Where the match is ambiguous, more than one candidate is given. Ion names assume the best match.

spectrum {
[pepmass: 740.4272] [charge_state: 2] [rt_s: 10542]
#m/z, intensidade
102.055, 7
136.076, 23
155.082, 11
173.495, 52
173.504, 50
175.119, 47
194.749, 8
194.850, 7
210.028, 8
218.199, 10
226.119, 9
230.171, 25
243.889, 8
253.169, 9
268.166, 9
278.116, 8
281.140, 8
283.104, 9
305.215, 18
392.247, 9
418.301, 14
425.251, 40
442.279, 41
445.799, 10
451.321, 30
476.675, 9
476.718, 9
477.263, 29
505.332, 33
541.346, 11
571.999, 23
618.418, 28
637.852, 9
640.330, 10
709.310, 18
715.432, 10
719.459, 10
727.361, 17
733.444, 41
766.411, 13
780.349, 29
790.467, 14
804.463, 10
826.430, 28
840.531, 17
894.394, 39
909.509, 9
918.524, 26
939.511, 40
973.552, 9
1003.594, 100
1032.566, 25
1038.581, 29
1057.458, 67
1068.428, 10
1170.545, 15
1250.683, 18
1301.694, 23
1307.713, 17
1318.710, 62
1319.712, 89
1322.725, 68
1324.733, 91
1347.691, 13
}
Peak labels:
136.076 → Y immonium
175.119 → y1
268.166 → internal-PGL
305.215 → whole tag
425.251 → y4-NH3
442.279 → y4
477.263 → b2
541.346 → y5
640.330 → b3
727.361 → b4
826.430 → b5
840.531 → y8
939.511 → b6
1003.594 → y9
1038.581 → b7
Hits: {"[TMTpro]-GDYSVLVPGLR": 0.99}
Modified residues: a TMTpro tag on the N-terminus; Formula: C61[13C]7H111N15[15N]2O19; Precursor error: -1.3 ppm; Intensity explained: 29%; Bonds covered: 7 of 10; Protein: Prolow-density lipoprotein receptor-related protein 1 (Lrp1, Q91ZX7); Position in protein: 1288-1298; Organism: Mus musculus; Neutral mass: 1478.840 Da; Order not fixed by the main ion series: G1-D2, P8-L10

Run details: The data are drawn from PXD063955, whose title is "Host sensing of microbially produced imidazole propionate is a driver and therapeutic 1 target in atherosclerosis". The material is from Mus musculus. Protein digestion was performed with trypsin. Instrument used: Orbitrap Fusion. Fragmentation used: HCD.